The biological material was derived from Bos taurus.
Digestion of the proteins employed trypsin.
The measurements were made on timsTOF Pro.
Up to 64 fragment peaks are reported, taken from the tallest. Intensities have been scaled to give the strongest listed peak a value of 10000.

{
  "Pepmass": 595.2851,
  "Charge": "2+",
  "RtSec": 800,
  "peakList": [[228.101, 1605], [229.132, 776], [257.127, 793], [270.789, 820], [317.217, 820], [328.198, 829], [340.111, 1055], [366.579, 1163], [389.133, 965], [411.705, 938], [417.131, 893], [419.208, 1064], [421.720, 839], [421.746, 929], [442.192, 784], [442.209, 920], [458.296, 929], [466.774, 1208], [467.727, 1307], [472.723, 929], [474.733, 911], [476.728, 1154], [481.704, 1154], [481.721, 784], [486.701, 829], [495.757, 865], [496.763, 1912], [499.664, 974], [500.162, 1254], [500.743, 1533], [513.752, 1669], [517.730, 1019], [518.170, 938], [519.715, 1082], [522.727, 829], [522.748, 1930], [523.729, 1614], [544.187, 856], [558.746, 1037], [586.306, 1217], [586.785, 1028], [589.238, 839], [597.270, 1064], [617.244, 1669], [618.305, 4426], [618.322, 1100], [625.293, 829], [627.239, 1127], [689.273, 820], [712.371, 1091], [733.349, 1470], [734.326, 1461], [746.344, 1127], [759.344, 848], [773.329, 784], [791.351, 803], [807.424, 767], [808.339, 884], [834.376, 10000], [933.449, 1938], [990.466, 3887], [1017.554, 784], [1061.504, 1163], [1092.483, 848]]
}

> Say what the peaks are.
mz,ion
317.22,y3+
618.31,y6+
834.38,y8+
933.45,y9+
990.47,y10+
1061.50,y11+
522.75,y11-NH3++

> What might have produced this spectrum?
1) GAAGVTDGDEVAK | firm

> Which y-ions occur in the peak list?
y3, y6, y8, y9, y10 and y11.